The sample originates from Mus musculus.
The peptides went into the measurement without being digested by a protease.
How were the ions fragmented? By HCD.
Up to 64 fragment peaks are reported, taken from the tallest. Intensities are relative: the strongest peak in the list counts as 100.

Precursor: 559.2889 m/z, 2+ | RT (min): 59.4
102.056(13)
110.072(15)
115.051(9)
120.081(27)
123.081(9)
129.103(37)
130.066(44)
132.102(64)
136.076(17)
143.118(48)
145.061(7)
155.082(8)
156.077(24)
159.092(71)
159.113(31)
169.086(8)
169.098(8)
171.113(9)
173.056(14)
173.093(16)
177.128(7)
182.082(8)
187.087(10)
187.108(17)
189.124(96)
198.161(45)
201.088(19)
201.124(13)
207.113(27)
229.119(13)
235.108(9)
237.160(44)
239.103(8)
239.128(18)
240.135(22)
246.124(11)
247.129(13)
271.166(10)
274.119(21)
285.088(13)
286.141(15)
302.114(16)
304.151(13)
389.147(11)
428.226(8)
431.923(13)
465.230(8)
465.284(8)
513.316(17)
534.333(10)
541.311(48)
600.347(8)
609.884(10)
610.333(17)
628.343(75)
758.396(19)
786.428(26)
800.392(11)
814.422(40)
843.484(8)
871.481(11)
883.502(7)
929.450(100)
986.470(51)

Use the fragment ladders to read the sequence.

The neutral mass calculated from the precursor m/z 559.2889 and charge 2+ is 1116.563 Da.

Start at 19.018 (water plus a proton) and follow the y series from the C-terminus:
y1 132.102: +113.084 = L/I
y2 189.124: +57.022 = G
y3 304.151: +115.027 = D
Final y -> MH+: 813.42 = residues not identified by this step

b series | from N-terminus | start H+ (1.007):
b ion 428.226: +427.219 = residues not identified by this step
b ion 541.311: +113.085 = L/I
b ion 628.343: +87.032 = S
b ion 814.422: +186.079 = W
b ion 929.450: +115.028 = D
b ion 986.470: +57.020 = G
Whole peptide (MH+, less water) minus the last b ion: 113.09 = L/I

Result: [gap 427.219]LSWDGL, incomplete where a mass is shown. Leu and Ile weigh the same, so both are written L.

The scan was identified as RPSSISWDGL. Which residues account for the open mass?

427.219 = RPSS (calculated 427.218)
The peptide's calculated mass is 1116.556 Da.

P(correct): 99%
Peak assignments: 132.10 (y1), 145.06 (int. DG-CO), 159.09 (immonium W), 171.11 (y2-H2O), 173.06 (int. DG), 189.12 (y2), 201.12 (int. SI), 246.12 (int. SW-CO), 274.12 (int. SW), 286.14 (y3-H2O), 302.11 (int. WD), 304.15 (y3), 389.15 (int. SWD), 428.23 (b4), 465.23 (b8++), 513.32 (a5), 541.31 (b5), 600.35 (a6), 610.33 (b6-H2O), 628.34 (b6), 786.43 (a7), 814.42 (b7), 929.45 (b8), 986.47 (b9)